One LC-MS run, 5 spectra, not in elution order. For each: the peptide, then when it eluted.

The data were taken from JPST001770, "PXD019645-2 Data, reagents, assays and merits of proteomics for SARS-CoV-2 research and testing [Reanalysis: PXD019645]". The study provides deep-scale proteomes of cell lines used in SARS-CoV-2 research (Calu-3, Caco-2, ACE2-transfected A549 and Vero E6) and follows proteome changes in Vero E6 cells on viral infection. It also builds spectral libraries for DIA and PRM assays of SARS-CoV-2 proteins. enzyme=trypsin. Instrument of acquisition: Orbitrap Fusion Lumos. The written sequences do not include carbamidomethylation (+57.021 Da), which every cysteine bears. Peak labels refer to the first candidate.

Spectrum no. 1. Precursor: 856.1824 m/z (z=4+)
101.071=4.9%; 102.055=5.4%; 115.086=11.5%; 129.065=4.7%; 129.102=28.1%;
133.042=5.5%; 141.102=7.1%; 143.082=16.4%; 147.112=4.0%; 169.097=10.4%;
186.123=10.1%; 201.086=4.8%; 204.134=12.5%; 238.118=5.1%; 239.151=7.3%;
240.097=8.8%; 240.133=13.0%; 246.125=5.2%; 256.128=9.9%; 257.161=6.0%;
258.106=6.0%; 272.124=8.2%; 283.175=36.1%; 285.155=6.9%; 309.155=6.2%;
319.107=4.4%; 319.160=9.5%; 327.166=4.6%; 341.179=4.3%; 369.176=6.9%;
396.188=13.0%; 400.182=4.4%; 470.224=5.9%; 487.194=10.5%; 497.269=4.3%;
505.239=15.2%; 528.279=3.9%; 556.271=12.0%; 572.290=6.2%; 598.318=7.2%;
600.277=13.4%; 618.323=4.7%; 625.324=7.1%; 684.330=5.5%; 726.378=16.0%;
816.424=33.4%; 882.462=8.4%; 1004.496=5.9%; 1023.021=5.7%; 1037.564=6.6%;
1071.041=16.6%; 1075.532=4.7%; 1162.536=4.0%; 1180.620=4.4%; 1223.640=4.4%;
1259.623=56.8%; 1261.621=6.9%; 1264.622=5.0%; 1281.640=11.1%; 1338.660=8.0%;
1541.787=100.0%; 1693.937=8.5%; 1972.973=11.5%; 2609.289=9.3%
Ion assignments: y1 147.112, y2 204.134, y3 319.160, y4 505.239, y5 618.323, y7 816.424, y9 1004.496, y10 1075.532, y12 1259.623, y15 1541.787, y19 1972.973, y21++ 1071.041, b2 143.082, b3 272.124, b4 400.182, b6 556.271, b7 684.330, b13 1281.640, y1-H2O 129.102, y2-H2O 186.123, b13-NH3 1264.622, a2 115.086, a6 528.279, internal-PA-CO 141.102, internal-PA 169.097, internal-AE 201.086, internal-PAS-H2O 238.118, internal-EQ-H2O 240.097, internal-PAA 240.133, internal-PAS 256.128, internal-QK 257.161, internal-EQ 258.106, internal-PGK 283.175, internal-QGV 285.155, internal-SAC 319.107, internal-PASA 327.166, internal-PAAE 369.176, internal-PAAET 470.224, internal-PASAC 487.194, internal-PASACI 600.277, Q immonium 101.071, E immonium 102.055, C(cam) immonium 133.042
Candidate peptides:
#1 AAEQGVQKPAAETPASACIPGKPSASTPTLWDGK, 99%
Eluted at 9.6 min

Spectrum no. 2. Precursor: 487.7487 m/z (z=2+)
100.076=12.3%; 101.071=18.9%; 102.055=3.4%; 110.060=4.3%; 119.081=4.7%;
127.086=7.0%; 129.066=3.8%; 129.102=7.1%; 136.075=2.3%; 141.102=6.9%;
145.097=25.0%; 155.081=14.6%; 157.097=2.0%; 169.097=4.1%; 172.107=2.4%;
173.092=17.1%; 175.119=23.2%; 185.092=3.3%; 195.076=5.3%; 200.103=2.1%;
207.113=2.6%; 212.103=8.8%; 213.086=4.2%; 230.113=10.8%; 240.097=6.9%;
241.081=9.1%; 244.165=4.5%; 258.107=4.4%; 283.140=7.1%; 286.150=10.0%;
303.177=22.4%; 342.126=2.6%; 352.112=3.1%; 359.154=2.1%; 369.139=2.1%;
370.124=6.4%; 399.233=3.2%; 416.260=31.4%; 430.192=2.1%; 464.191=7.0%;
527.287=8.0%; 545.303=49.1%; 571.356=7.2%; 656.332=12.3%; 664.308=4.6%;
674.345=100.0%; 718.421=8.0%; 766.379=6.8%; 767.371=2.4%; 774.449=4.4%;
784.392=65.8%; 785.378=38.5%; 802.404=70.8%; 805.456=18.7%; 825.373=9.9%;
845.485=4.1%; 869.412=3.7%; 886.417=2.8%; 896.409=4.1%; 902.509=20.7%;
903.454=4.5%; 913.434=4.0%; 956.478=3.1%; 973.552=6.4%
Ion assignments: y1 175.119, y2 303.177, y3 416.260, y4 545.303, y5 674.345, y6 802.404, y7 903.454, b2 173.092, b4 430.192, y2-NH3 286.150, y3-NH3 399.233, y4-H2O 527.287, y5-H2O 656.332, y6-H2O 784.392, y6-NH3 785.378, y7-NH3 886.417, b2-H2O 155.081, b3-H2O 283.140, a2 145.097, internal-TQ-H2O 212.103, internal-TQ 230.113, internal-QE-H2O 240.097, internal-QE 258.107, internal-TQE 359.154, Q immonium 101.071, E immonium 102.055
Candidate peptides:
#1 ATQEELQR, 99%
Another precursor seems to contribute: APSFAQKPK, charge 2, m/z 487.28; its peaks: b2 169.097, y2 244.165, y5 571.356, y6 718.421, y7 805.456, y8 902.509
Eluted at 3.3 min

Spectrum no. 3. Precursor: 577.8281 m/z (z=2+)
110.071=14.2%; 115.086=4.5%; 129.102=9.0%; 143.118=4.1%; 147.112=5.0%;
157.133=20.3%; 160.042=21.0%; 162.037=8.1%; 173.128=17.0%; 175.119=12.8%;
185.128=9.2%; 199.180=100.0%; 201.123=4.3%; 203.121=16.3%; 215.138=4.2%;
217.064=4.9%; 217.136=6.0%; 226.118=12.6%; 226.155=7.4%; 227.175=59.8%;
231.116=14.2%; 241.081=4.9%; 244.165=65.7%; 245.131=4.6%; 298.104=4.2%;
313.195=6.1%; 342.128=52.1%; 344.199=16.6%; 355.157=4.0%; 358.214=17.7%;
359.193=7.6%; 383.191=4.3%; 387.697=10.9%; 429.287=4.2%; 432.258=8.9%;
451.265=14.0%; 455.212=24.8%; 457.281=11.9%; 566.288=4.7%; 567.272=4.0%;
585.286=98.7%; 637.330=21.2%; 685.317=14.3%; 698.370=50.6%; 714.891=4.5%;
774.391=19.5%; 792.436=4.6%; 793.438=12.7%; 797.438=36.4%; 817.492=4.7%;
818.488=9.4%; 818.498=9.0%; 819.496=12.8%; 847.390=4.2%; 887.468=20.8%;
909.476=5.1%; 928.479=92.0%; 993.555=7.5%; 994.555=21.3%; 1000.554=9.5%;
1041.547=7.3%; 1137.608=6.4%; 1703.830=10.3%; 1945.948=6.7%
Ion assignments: y1 147.112, y2 244.165, y3 359.193, y5 585.286, y6 698.370, y7 797.438, y8 928.479, b2 227.175, b3 358.214, b4 457.281, y1-H2O 129.102, y2-H2O 226.155, y5-H2O 567.272, a2 199.180, a4 429.287, internal-MV-CO 203.121, internal-IM-CO 217.136, internal-MV 231.116, internal-IM 245.131, internal-PED 342.128, internal-IMV 344.199, internal-LPED 455.212
Candidate peptides:
#1 IIMVLPEDPK, 99%
Another precursor seems to contribute: ALEEGLTPQEICDKYHIIHADIYR, charge 5, m/z 577.69; its peaks: y1 175.119, b2 185.128, y3 451.265, y4 566.288, y5 637.330, y6 774.391, y7 887.468, y8 1000.554, y9 1137.608, y13 1703.830, y15 1945.948
Eluted at 12.0 min

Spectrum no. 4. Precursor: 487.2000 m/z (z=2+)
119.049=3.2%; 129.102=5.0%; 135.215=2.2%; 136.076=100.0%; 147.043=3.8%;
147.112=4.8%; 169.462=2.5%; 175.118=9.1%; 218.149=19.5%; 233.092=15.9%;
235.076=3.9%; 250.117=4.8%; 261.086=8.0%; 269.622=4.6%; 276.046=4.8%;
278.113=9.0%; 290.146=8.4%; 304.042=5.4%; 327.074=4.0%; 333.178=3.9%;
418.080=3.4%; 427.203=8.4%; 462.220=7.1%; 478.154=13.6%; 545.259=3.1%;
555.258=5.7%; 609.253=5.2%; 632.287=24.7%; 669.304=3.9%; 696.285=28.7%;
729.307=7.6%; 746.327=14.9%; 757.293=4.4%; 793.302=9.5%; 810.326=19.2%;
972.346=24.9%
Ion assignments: y1 147.112, y2 218.149, y3 333.178, y4 462.220, y5 609.253, y6 696.285, y7 810.326, b2 278.113, y1-H2O 129.102, y5-CH4SO 545.259, y6-CH4SO 632.287, y7-CH4SO 746.327, y7-NH3 793.302, b2-NH3 261.086, a2 250.117, internal-SM[+15.9949] 235.076, Y immonium 136.076
Candidate peptides:
#1 YNSM[+15.9949]EDAK, 99%
Eluted at 2.3 min

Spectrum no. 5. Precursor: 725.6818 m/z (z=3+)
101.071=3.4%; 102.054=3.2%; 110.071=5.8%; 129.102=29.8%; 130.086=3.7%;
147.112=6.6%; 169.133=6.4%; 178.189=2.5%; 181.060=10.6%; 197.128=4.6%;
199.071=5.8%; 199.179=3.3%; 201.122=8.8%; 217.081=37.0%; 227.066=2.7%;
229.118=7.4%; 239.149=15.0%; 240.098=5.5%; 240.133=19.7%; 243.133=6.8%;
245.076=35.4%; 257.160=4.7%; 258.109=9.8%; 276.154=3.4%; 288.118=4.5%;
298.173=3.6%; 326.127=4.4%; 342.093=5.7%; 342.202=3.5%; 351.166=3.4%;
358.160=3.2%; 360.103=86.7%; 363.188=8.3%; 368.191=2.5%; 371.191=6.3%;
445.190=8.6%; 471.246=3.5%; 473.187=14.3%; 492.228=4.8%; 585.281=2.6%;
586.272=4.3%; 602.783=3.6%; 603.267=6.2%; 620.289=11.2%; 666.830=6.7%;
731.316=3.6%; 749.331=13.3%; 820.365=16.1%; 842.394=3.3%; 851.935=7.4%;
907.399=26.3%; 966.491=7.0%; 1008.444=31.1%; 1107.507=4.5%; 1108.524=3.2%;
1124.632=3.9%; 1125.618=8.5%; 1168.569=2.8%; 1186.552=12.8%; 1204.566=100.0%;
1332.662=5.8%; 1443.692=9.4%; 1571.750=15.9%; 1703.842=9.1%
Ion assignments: y1 147.112, y2 276.154, y3 363.188, y4 492.228, y5 620.289, y6 749.331, y7 820.365, y8 907.399, y9 1008.444, y10 1107.507, y11 1204.566, y11++ 602.783, y12 1332.662, y12++ 666.830, y15++ 851.935, b2 245.076, b3 360.103, b4 473.187, b5 586.272, b15++ 842.394, y1-H2O 129.102, y1-NH3 130.086, y5-NH3 603.267, y6-H2O 731.316, y8-H2O++ 445.190, y11-H2O 1186.552, y13-NH3 1443.692, y14-H2O 1571.750, b2-H2O 227.066, b3-H2O 342.093, a2 217.081, internal-PV-CO 169.133, internal-PV 197.128, internal-VT 201.122, internal-DL 229.118, internal-EQ-H2O 240.098, internal-LE 243.133, internal-QK 257.160, internal-EQ 258.109, internal-SAE 288.118, internal-PVT 298.173, internal-DLL 342.202, internal-EDL 358.160, internal-LEQ 371.191, internal-EDLL 471.246, Q immonium 101.071, E immonium 102.054
Candidate peptides:
#1 DEDLLEQKPVTSAEQESEK, 99%
Eluted at 8.5 min